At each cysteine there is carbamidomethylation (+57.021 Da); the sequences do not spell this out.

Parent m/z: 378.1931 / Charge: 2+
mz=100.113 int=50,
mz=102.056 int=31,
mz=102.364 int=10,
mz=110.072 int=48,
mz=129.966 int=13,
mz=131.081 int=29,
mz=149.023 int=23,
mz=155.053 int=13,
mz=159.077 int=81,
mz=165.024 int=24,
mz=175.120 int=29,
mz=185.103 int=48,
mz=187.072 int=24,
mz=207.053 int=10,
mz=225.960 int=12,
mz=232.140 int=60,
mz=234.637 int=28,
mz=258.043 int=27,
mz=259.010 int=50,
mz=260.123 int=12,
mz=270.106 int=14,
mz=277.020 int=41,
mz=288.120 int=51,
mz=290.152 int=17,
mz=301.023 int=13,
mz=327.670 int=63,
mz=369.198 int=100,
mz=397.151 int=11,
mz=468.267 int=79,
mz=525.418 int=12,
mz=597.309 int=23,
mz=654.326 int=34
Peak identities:
175.120: y(1) +R
232.140: y(2) +G
369.198: y(3) +H
468.267: y(4) +V
234.637: y(4)++
597.309: y(5) +E
654.326: y(6) +G
327.670: y(6)++
159.077: b(2) +TG
288.120: b(3) +E
290.152: y(5)-H2O++
270.106: b(3)-H2O
131.081: a(2)
260.123: a(3)
187.072: internal GE
102.056: E immonium
110.072: H immonium
Interpretation: TGEVHGR
Confidence: high
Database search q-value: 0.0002; Protein: Hemopexin (hpxa, A0A1S3PQV6); Position in protein: 226-232; Measured neutral mass: 754.372 Da; Order taken from the database: none

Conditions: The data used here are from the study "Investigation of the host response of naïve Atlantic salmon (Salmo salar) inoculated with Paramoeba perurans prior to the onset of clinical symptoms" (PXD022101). The sample was prepared from Salmo salar. Recorded for this sample: material: blood serum. Proteolysis was carried out with trypsin. Data were collected with HCD fragmentation on Q Exactive.